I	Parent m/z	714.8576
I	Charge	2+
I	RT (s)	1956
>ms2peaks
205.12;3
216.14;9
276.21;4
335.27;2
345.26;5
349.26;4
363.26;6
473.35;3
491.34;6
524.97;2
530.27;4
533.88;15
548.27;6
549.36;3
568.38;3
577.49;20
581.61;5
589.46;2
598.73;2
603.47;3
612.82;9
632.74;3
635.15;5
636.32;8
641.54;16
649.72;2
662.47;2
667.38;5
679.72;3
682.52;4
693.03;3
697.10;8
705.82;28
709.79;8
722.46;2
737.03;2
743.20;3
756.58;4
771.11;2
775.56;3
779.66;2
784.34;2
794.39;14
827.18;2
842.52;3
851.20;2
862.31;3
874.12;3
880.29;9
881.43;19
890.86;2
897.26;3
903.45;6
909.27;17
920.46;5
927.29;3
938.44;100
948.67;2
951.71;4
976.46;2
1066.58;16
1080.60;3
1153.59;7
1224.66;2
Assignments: y3 +SSR = 349.26, y6 +SSI = 636.32, y8 +SA = 794.39, y9 +S = 881.43, y10 +G = 938.44, y11 +K = 1066.58, y11²⁺ = 533.88, y12 +S = 1153.59, y12²⁺ = 577.49, y13 +A = 1224.66, y13²⁺ = 612.82, y14²⁺ +G = 641.54, b2 +FG = 205.12, b3 +A = 276.21, b4 +S = 363.26, b5 +K = 491.34, b6 +G = 548.27, b8 +SS = 722.46, b10 +AS = 880.29, b12 +SI = 1080.60, y10-H2O = 920.46, b5-H2O = 473.35, b6-H2O = 530.27, b10-H2O = 862.31, parent-H2O²⁺ = 705.82
Suggested sequence: FGASKGSSASSISSR [0.99]
Monoisotopic mass: 1427.7005 Da
Error: +0.1 ppm
Cleavages seen: 11 of 14
Taxon: Pogona vitticeps
Precursor neutral mass: 1427.701 Da
Order not shown by the fragments: S11-I12, S13-R15

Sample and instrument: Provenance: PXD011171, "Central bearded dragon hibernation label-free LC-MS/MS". Organism: Pogona vitticeps. Digest: trypsin. Spectra were acquired on Orbitrap Fusion Lumos. The fragment scans are low resolution (about ±0.5 m/z).